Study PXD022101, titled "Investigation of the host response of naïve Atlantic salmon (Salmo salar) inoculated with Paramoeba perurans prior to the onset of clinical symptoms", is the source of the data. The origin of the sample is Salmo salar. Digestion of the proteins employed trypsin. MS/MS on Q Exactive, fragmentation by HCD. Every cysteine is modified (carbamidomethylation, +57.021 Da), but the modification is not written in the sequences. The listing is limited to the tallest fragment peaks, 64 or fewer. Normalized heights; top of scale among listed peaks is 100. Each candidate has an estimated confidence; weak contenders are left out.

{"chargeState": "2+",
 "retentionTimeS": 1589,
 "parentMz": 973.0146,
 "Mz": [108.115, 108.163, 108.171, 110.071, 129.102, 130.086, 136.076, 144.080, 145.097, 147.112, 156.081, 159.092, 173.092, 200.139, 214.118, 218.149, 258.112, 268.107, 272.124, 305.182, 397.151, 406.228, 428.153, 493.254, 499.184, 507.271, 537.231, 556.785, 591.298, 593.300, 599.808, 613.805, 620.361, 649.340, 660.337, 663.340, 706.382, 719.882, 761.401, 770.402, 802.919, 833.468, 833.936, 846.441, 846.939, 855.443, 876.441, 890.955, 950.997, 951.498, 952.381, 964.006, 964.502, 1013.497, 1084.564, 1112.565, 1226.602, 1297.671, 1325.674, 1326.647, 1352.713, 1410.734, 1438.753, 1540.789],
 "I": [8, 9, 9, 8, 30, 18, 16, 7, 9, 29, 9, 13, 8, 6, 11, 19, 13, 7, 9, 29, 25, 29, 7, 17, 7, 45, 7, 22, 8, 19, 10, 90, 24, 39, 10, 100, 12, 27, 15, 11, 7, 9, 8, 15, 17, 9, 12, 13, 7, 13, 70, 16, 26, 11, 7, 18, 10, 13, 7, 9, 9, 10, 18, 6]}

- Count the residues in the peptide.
  Number of residues: 17.

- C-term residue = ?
  Lysine (K)

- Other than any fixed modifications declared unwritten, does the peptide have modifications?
  No, nothing to report.

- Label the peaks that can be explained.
  110.071: imm H | 129.102: y1-18 | 130.086: y1-17 | 136.076: imm Y | 145.097: a2 | 147.112: y1 | 159.092: imm W | 173.092: b2 | 200.139: y2-18 | 214.118: internal VN | 218.149: y2 | 305.182: y3 | 406.228: y4 | 507.271: y5 | 556.785: b9^2 | 593.300: b5 | 613.805: b10^2 | 620.361: y6 | 663.340: b11^2 | 719.882: b12^2 | 761.401: b13-18^2 | 770.402: b13^2 | 833.468: y8 | 855.443: b15-18^2 | 876.441: b7 | 890.955: b16-18^2 | 964.006: precursor-18^2 | 964.502: precursor-17^2 | 1013.497: b8 | 1084.564: a9 | 1112.565: b9 | 1226.602: b10 | 1297.671: a11 | 1325.674: b11 | 1352.713: y12 | 1438.753: b12

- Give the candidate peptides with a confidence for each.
  TAYTRPWHVNVITTSAK, 99%